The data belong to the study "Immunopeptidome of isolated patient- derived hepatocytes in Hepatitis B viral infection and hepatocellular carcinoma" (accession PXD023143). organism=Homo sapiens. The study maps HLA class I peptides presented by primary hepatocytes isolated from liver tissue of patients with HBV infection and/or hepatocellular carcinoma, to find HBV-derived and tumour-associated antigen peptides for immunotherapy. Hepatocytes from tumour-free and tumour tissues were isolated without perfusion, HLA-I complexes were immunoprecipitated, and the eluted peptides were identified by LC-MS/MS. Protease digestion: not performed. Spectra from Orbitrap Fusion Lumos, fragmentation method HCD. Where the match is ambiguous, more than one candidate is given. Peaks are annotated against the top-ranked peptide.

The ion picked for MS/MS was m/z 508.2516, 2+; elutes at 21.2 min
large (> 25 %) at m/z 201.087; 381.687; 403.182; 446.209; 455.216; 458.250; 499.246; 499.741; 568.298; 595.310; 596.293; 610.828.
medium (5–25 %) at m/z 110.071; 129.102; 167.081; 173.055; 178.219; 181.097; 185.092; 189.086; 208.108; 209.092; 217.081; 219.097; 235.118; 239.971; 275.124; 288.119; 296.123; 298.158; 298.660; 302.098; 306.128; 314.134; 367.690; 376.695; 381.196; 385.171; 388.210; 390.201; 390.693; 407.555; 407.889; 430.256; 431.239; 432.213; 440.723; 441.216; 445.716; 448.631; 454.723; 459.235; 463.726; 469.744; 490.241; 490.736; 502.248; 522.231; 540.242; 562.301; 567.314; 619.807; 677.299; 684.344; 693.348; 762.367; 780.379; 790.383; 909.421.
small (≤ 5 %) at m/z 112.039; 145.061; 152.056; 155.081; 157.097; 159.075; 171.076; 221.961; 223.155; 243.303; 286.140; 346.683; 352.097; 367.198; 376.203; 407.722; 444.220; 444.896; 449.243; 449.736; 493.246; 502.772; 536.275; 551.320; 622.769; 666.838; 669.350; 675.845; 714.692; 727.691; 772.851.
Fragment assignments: y2 at 219.097, y3 at 306.128, y4 at 403.182, y5 at 540.242, y6 at 677.299, y7 at 790.383, y8 2+ at 444.220, b8 2+ at 463.726, y2-H2O at 201.087, y3-H2O at 288.119, y4-H2O at 385.171, y5-H2O at 522.231, b2-H2O at 208.108, b2-NH3 at 209.092, b4-H2O at 458.250, b4-NH3 at 459.235, b5-H2O at 595.310, b5-NH3 at 596.293, b5-H2O 2+ at 298.158, b6-NH3 at 693.348, b6-H2O 2+ at 346.683, b7-NH3 at 780.379, b7-H2O 2+ at 390.201, b7-NH3 2+ at 390.693, b8-NH3 at 909.421, b8-H2O 2+ at 454.723, b8-NH3 2+ at 455.216, prec-H2O 2+ at 499.246, prec-NH3 2+ at 499.741, internal PS-CO at 157.097, internal PS-H2O at 167.081, internal PS at 185.092, internal SE-CO at 189.086, internal SE at 217.081, internal HP at 235.118, internal HH at 275.124, internal PSE-H2O at 296.123, internal PSE at 314.134, internal LHH at 388.210, internal PLHHPS at 669.350, imm. H at 110.071
Potential peptides:
1. QPLHHPSEA (0.99)
Modifications: none
Monoisotopic mass: 1014.4883 Da
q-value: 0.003
Source protein: Aryl hydrocarbon receptor (AHR, P35869)
Residues: 828-836
Organism: Homo sapiens
Order not fixed by the main ion series: none